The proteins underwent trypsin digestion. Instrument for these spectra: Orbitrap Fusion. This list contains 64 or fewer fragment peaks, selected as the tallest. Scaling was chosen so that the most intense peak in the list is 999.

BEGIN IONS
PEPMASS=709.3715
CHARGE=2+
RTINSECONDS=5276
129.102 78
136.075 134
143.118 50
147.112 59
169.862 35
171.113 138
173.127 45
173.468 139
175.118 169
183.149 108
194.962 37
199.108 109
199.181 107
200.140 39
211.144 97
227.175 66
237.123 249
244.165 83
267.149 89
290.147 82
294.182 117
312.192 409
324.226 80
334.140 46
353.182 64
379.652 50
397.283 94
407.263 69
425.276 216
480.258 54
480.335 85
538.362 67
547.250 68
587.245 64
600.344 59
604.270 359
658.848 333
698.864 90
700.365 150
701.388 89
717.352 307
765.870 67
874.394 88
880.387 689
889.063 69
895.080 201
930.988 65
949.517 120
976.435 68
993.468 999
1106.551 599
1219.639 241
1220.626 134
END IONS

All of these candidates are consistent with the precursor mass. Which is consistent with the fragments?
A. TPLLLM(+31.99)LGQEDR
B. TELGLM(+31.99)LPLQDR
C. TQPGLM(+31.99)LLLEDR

The answer is TPLLLM(+31.99)LGQEDR, option A. Count of matched b and y ions: 15 for A, 3 for B and 3 for C.

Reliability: 90%
Fragment annotation:
175.118 y1
290.147 y2
547.250 y4
604.270 y5
717.352 y6
880.387 y7
993.468 y8
1106.551 y9
1219.639 y10
658.848 y11²⁺
199.108 b2
312.192 b3
425.276 b4
538.362 b5
701.388 b6
587.245 y5-NH3
976.435 y8-NH3
294.182 b3-H2O
407.263 b4-H2O
171.113 a2
397.283 a4
700.365 parent-H2O²⁺
183.149 int. PL-CO
199.181 int. LL-CO
211.144 int. PL
227.175 int. LL
324.226 int. PLL
600.344 int. PLLLM(+31.99)